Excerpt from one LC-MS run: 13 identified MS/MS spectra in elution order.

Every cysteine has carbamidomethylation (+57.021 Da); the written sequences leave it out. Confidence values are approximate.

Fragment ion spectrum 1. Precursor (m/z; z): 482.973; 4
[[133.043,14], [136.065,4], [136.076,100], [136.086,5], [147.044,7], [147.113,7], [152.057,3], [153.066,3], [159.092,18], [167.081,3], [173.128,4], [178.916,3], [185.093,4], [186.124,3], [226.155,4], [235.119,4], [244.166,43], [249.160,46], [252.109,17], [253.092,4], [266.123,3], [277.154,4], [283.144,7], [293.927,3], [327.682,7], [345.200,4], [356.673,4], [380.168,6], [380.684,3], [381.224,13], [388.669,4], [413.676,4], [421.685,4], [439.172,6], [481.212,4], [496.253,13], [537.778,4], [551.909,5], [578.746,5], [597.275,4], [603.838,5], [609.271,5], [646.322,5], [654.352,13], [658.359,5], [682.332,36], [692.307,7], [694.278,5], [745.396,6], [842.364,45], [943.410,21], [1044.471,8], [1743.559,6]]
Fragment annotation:
imm Y	136.076
a2	249.160
y6	842.364
y2	244.166
y5	682.332
y7	943.410
imm W	159.092
internal NH	252.109
imm C(cam)	133.043
y4	496.253
y3	381.224
y1	147.113
y11-H2O 2+	692.307
internal NHQ	380.168
internal WDH	439.172
b2	277.154
internal HP	235.119
y6 2+	421.685
internal DH	253.092
y2-H2O	226.155
internal HQ	266.123
Proposed sequence: YINHQTQTTCWDHPK - firm
Observed mass: 1927.863 Da

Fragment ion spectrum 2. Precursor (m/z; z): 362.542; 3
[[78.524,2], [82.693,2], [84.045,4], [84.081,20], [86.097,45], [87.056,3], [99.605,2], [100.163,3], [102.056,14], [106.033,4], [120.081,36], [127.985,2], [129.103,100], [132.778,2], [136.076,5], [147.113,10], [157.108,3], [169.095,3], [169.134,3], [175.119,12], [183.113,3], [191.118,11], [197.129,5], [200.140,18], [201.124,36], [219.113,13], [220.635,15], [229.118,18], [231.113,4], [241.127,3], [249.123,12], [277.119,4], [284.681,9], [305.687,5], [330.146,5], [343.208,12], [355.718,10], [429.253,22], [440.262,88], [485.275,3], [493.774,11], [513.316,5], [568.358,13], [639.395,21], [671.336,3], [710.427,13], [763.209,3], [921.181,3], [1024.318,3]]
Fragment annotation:
y4	440.262
imm F	120.081
a2	201.124
y8 2+	429.253
y6	639.395
imm K-NH3	84.081
b2	229.118
internal AK	200.140
y4 2+	220.635
imm E	102.056
y5	568.358
internal FA	219.113
y7	710.427
y1	175.119
internal EF-CO	249.123
y3	343.208
y9 2+	493.774
internal FA-CO	191.118
y7 2+	355.718
y5 2+	284.681
imm E-H2O	84.045
internal EF	277.119
y1-H2O	157.108
internal PA	169.095
Proposed sequence: VEFAAKPPAR - firm
Observed mass: 1084.604 Da

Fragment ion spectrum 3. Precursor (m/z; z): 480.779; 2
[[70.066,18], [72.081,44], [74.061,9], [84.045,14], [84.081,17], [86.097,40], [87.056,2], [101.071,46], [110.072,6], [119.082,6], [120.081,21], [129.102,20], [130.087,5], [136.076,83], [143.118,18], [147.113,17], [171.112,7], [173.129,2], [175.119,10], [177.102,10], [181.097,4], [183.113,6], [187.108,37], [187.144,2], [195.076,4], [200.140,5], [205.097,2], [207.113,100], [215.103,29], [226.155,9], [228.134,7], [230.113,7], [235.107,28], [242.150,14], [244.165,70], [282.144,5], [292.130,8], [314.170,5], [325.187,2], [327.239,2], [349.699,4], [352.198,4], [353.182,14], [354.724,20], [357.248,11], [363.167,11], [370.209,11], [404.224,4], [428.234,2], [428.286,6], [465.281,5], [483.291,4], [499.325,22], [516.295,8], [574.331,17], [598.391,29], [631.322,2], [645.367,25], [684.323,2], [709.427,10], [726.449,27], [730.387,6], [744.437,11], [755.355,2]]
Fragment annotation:
a2	207.113
imm Y	136.076
y2	244.165
imm Q	101.071
imm V	72.081
imm L/I	86.097
y6	598.391
b2	235.107
y7	726.449
y5	499.325
y1-H2O	129.102
imm P	70.066
internal VA-CO	143.118
y1	147.113
imm K-NH3	84.081
imm Q-NH3	84.045
internal VAA	242.150
b3	363.167
y3	357.248
internal QVAA	370.209
y7-NH3	709.427
y2-H2O	226.155
internal YQ	292.130
internal VA	171.112
internal QV	228.134
y4	428.286
internal QV-CO	200.140
y1-NH3	130.087
Proposed sequence: AYQVAALPK - firm
Observed mass: 959.543 Da

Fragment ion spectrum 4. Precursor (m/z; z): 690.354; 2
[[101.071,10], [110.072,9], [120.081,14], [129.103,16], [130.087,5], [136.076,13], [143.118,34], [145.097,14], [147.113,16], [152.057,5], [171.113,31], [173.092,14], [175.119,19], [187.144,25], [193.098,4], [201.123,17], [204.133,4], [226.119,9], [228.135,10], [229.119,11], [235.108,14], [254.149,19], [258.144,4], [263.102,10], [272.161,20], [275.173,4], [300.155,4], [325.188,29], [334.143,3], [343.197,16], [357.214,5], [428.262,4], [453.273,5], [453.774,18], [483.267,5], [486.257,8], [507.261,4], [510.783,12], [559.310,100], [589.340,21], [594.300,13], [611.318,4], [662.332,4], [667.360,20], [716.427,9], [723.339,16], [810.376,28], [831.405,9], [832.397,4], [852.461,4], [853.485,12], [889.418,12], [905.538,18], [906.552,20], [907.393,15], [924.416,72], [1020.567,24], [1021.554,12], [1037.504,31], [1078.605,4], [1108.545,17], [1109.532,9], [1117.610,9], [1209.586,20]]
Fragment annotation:
y8	924.416
a2	143.118
b2	171.113
y9	1037.504
b4-H2O	325.188
y7	810.376
b3	272.161
y11	1209.586
y1	175.119
b3-H2O	254.149
y10	1108.545
internal VT	201.123
y6	723.339
b4	343.197
y8-NH3	907.393
imm F	120.081
internal TA	173.092
internal TA-CO	145.097
y5	594.300
internal LN	228.135
Proposed sequence: AVTALNSESNFAR - good
Observed mass: 1378.693 Da

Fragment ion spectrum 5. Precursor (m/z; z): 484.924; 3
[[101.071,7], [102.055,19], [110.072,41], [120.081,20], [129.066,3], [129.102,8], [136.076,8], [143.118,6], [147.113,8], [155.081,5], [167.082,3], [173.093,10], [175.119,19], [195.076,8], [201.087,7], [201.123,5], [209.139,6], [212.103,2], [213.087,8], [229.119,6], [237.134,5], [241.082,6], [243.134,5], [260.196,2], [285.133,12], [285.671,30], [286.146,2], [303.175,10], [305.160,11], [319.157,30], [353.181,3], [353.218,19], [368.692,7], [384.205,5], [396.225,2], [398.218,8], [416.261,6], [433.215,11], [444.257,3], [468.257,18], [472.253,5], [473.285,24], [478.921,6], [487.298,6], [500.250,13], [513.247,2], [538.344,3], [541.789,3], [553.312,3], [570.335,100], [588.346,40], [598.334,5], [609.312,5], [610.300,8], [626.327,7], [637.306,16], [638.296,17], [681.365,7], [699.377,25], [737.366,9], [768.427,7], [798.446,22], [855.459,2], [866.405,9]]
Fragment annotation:
y5	570.335
imm H	110.072
y5 2+	285.671
b5-H2O 2+	319.157
y6	699.377
y4	473.285
y7	798.446
imm F	120.081
y1	175.119
imm E	102.055
y8 2+	468.257
b5-NH3	638.296
b5-H2O	637.306
b4-H2O	500.250
internal FH	285.133
b7-H2O 2+	433.215
y2	303.175
b6-NH3	737.366
b7-NH3	866.405
internal LFH	398.218
a1	101.071
y6-H2O	681.365
b6-H2O 2+	368.692
internal VE	229.119
b2-NH3	241.082
y3	416.261
internal HV-CO	209.139
prec-H2O 3+	478.921
internal VE-CO	201.123
internal FHV	384.205
y10 2+	598.334
internal PG	155.081
internal HV	237.134
internal EL	243.134
b3-H2O	353.181
y5-NH3	553.312
y9 2+	541.789
internal PGLQ	396.225
internal FHVE	513.247
Proposed sequence: QELFHVEPGLQR - firm
Observed mass: 1451.750 Da

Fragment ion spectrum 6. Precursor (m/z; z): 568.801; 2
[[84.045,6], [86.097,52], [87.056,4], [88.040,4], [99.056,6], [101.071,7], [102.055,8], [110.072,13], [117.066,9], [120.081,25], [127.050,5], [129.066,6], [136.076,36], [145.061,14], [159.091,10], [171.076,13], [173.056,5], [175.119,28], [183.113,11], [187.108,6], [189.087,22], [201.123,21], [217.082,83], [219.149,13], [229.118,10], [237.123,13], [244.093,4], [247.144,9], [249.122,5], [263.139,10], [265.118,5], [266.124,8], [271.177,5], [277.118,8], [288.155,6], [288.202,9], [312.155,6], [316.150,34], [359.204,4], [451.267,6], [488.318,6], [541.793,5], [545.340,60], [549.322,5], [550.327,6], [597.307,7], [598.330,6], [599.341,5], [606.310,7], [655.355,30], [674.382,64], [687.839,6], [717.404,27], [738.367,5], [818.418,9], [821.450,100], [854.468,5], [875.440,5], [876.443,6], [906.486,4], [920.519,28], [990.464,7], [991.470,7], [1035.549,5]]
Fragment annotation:
y7	821.450
b2	217.082
y6	674.382
y5	545.340
imm L/I	86.097
b3	316.150
y1	175.119
y8	920.519
imm F	120.081
a2	189.087
internal SI	201.123
internal GS	145.061
internal VF-CO	219.149
internal SI-H2O	183.113
internal GS-CO	117.066
internal VF	247.144
y2	288.202
internal FE	277.118
imm E	102.055
imm E-H2O	84.045
a3	288.155
y4	488.318
y2-NH3	271.177
internal GS-H2O	127.050
y9	1035.549
internal FE-CO	249.122
imm D	88.040
Proposed sequence: TDVFEGSIIR - firm
Observed mass: 1135.587 Da

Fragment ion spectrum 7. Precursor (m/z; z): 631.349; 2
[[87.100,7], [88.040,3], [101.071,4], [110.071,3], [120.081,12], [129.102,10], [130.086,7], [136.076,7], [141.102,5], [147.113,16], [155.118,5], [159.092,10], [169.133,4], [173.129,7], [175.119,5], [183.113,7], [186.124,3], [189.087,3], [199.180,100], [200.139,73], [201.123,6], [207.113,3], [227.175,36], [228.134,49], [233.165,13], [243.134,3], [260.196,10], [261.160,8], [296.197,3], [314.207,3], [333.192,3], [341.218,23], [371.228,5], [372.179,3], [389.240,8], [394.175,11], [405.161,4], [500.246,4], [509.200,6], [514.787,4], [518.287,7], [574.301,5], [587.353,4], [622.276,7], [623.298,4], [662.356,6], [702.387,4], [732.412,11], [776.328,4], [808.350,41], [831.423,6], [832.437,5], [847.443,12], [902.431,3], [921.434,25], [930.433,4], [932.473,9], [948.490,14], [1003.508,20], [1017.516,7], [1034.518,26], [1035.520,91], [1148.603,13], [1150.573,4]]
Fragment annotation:
a2	199.180
y9	1035.520
b2	227.175
y1	147.113
y8	948.490
y10	1148.603
y7	847.443
y6	732.412
y2	260.196
y1-H2O	129.102
y3	389.240
y9-H2O	1017.516
y1-NH3	130.086
internal LS-CO	173.129
y4	518.287
internal LS-H2O	183.113
internal LS	201.123
y3-H2O	371.228
internal STDT	405.161
b3	314.207
internal LEE	372.179
b3-H2O	296.197
imm D	88.040
internal ST	189.087
internal LE	243.134
Proposed sequence: ILSTDTLEELK - firm
Observed mass: 1260.683 Da
Apparently also in the isolation window: NILIGELDCSK, charge 2, m/z 631.33; its peaks: b2 228.134, b3 341.218, y3 394.175, y4 509.200, y7 808.350, y8 921.434, y9 1034.518

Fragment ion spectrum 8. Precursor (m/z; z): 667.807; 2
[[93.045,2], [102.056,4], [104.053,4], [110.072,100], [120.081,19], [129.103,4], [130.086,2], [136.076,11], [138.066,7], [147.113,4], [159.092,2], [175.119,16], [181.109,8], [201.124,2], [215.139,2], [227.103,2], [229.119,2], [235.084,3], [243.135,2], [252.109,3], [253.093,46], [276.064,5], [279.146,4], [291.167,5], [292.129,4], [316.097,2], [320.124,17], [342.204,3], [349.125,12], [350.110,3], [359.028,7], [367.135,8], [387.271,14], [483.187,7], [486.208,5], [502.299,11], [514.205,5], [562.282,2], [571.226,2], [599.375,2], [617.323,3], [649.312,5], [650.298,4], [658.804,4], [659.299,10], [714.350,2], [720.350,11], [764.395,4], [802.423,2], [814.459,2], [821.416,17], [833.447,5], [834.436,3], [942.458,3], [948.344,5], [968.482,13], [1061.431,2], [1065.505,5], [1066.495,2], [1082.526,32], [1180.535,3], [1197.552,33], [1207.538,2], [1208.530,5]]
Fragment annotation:
imm H	110.072
b2	253.093
y10	1197.552
y9	1082.526
imm F	120.081
internal GFD	320.124
y7	821.416
y1	175.119
y3	387.271
y8	968.482
b3-H2O	349.125
y4	502.299
prec-NH3 2+	659.299
b3	367.135
b8	948.344
b4	514.205
y9-NH3	1065.505
a4	486.208
prec-H2O 2+	658.804
y6	764.395
y10-NH3	1180.535
b2-H2O	235.084
y5	617.323
b3-NH3	350.110
internal DL	229.119
internal DL-CO	201.124
b9	1061.431
b5	571.226
Proposed sequence: HDNFGFDDLVR - firm
Observed mass: 1333.599 Da

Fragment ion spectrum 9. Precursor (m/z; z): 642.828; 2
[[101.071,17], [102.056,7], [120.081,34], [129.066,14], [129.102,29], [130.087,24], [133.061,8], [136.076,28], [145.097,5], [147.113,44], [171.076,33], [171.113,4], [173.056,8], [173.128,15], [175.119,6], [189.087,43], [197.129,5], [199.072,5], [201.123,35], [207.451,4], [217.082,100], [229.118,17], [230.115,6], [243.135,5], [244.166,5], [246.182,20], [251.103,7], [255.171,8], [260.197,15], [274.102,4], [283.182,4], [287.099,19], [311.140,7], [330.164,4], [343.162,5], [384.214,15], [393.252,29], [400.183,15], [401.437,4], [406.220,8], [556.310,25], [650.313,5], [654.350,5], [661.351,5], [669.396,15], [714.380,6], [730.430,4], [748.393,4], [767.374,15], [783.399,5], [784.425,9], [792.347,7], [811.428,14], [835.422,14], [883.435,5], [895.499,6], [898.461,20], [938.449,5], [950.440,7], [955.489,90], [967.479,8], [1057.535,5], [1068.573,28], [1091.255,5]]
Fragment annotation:
b2	217.082
y8	955.489
y1	147.113
a2	189.087
internal DL-CO	201.123
imm F	120.081
y1-H2O	129.102
y3	393.252
y9	1068.573
imm Y	136.076
y4	556.310
y1-NH3	130.087
y2	246.182
y7	898.461
internal GND	287.099
internal DL	229.118
internal DLGN	400.183
y5	669.396
y6	784.425
internal YF	311.140
b2-H2O	199.072
internal NDL	343.162
b3	330.164
internal LG	171.113
Proposed sequence: TDLGNDLYFVK - firm
Observed mass: 1283.641 Da

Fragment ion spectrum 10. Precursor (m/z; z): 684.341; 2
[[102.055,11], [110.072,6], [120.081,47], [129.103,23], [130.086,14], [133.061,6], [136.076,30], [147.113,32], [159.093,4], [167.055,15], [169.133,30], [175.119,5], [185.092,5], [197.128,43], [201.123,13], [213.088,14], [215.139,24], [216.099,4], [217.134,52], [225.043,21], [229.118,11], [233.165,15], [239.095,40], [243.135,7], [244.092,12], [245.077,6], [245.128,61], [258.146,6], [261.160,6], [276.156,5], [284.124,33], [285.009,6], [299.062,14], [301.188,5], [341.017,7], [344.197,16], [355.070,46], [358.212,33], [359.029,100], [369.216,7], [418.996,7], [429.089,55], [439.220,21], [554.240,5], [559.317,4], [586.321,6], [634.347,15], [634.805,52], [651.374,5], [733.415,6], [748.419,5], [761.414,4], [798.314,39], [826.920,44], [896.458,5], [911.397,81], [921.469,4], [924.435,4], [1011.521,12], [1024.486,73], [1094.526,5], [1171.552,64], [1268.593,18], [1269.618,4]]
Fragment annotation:
y7	911.397
y8	1024.486
y9	1171.552
internal PF	245.128
internal PF-CO	217.134
y10 2+	634.805
imm F	120.081
b2	197.128
y6	798.314
internal PFL	358.212
y1	147.113
a2	169.133
imm Y	136.076
y1-H2O	129.103
y3	439.220
y10	1268.593
b3	344.197
internal FL-CO	233.165
y1-NH3	130.086
internal LD-CO	201.123
internal LD	229.118
imm E	102.055
y2-H2O	258.146
internal PFLLD	586.321
internal FL	261.160
internal DE	245.077
y4	554.240
y2	276.156
Proposed sequence: VPFLLDEDYEK - firm
Observed mass: 1366.667 Da

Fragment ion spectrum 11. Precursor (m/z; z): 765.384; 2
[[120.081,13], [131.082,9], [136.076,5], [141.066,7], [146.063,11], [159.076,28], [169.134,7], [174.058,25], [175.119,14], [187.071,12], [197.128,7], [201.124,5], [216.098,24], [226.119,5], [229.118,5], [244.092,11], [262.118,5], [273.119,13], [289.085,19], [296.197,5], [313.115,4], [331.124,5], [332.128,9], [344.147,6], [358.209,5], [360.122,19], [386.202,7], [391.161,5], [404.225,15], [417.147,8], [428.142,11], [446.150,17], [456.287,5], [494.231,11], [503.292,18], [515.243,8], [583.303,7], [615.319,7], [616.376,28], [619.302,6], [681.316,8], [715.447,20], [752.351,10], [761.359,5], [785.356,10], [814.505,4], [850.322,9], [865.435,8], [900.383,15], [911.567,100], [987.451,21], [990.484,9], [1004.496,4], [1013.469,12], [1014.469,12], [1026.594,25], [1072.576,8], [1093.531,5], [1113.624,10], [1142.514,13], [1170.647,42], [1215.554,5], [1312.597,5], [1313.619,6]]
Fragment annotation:
y9	911.567
y12	1170.647
y6	616.376
y10	1026.594
internal AGS	216.098
y7	715.447
y5	503.292
y4	404.225
y1	175.119
y11	1113.624
internal AGSD	331.124
y9 2+	456.287
internal PVV	296.197
Proposed sequence: (+43.01)-MNAGSDPVVIVSAAR - good
Observed mass: 1528.753 Da

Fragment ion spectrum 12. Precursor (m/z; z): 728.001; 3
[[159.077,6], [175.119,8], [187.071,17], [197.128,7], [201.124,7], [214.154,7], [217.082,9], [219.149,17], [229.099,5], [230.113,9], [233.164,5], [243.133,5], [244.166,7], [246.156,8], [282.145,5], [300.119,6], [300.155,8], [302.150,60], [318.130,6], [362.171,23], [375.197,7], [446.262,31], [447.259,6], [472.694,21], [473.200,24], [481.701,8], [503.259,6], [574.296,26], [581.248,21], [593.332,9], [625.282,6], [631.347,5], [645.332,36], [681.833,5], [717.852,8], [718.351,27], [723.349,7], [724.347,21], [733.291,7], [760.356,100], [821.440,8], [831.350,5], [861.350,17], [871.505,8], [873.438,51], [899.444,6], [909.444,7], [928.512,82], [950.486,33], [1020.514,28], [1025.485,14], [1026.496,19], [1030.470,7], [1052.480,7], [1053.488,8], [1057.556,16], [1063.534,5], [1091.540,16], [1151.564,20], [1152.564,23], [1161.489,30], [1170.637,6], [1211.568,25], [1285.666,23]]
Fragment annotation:
y7	760.356
y8	873.438
y6	645.332
b10	1161.489
y9	1020.514
y5	574.296
b7	861.350
y10	1091.540
y18 2+	1025.485
y1	175.119
y2	246.156
internal IDA	300.155
b6	733.291
y3	375.197
y4	503.259
b2	229.099
Proposed sequence: MPPYDEQTQAFIDAAQEAR via the M+1 peak - good
Observed mass: 2180.981 Da (M+1 peak)

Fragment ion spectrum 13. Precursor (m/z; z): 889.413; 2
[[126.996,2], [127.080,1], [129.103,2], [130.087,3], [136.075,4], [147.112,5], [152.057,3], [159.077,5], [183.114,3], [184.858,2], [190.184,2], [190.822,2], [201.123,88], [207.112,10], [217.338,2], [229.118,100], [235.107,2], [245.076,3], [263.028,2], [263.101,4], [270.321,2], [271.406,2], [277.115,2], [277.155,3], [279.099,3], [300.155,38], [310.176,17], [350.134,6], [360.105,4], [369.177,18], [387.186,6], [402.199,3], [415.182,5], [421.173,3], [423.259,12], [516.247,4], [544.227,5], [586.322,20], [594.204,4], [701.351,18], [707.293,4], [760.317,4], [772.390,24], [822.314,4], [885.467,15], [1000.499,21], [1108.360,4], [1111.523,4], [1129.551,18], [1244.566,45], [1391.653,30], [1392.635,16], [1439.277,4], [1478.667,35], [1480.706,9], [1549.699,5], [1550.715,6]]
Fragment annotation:
b2	229.118
a2	201.123
y10	1244.566
b3	300.155
y12	1478.667
y6	772.390
y8	1000.499
y4	586.322
y5	701.351
y9	1129.551
b4-H2O	369.177
y2	310.176
y7	885.467
y3	423.259
internal SF-CO	207.112
internal SFD	350.134
b4	387.186
y13 isotope	1550.715
internal DLAD	415.182
internal AS	159.077
y13	1549.699
y1	147.112
b7-H2O	760.317
internal DED	360.105
internal FD	263.101
b5-H2O	516.247
y9-H2O	1111.523
imm Y	136.075
internal YL	277.155
internal DE	245.076
y1-NH3	130.087
internal DY	279.099
internal ASFD	421.173
internal SF	235.107
y1-H2O	129.103
Proposed sequence: DLASFDEDLADYLYK - firm
Observed mass: 1776.811 Da

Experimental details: Species sampled: Homo sapiens. Sample conditions: run type: fraction series; strain: Hep3B; material: cells; health: hepatocellular carcinoma; method: Q Exactive, data-dependent LC-MS/MS; fraction: fraction 3. Fragmentation type: HCD.